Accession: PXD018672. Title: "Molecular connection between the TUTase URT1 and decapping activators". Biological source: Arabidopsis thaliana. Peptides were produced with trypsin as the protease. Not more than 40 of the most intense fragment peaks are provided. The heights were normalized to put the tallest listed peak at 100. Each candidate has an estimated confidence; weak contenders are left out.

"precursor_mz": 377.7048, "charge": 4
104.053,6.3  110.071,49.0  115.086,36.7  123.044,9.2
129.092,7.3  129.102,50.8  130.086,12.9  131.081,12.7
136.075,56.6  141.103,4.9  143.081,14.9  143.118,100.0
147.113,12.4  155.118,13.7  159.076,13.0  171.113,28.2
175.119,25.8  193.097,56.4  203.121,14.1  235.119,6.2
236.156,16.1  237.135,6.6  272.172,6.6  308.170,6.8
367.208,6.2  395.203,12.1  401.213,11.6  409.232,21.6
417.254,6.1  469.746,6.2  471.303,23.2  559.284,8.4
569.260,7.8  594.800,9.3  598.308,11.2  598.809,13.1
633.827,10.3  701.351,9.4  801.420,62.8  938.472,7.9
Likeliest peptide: AVAASAVHPASEGGKR (prob. 0.90)
Modified residues: none
Chemical formula: C63H106N22O21
Calculated mass: 1506.7903 Da
Intensity explained: 56%
Backbone bonds with an ion: 7 of 15
Stretches of unproven order: A1-V2, S5-V7, P9-E12, G13-K15
Matched peaks:
- H immonium, 110.071
- int. AA-CO, 115.086
- int. AS-CO, 131.081
- int. AA, 143.081
- a2, 143.118
- int. AS, 159.076
- b2, 171.113
- y1, 175.119
- int. HP, 235.119
- int. VH, 237.135
- y6-H2O^2, 308.170
- int. SAVH, 395.203
- y8^2, 401.213
- y4, 417.254
- y9^2, 469.746
- y12^2, 598.308
- y12^2 13C, 598.809
- y13^2, 633.827
- y8, 801.420
- y9, 938.472